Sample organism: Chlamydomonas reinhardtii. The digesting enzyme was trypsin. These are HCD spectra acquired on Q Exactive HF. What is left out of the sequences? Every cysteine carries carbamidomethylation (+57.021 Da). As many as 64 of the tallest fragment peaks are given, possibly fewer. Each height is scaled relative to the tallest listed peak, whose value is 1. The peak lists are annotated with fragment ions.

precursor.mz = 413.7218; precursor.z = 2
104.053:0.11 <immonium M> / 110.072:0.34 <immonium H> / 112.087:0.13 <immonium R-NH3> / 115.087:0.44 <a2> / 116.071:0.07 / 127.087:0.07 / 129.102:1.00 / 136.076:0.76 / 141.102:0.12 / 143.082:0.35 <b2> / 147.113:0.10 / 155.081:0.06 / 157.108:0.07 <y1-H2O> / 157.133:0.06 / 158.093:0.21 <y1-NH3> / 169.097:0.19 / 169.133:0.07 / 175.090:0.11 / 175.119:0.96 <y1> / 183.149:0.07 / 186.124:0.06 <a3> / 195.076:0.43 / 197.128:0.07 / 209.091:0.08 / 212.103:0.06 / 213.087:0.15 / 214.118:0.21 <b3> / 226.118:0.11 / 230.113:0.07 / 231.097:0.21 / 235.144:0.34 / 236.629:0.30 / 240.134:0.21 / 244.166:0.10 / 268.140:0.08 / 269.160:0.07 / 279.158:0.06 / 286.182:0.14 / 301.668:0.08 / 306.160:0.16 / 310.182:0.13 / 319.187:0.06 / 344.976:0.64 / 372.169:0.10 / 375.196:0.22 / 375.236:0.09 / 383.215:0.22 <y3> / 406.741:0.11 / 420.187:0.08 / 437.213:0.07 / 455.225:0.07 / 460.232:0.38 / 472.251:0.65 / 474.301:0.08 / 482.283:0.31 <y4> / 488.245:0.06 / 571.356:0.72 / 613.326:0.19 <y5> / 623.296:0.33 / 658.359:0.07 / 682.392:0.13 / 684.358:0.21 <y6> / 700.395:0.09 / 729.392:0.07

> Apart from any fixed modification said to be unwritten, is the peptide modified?
No, nothing to report.

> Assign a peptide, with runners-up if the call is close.
AAAMVAHR (confidence 0.99)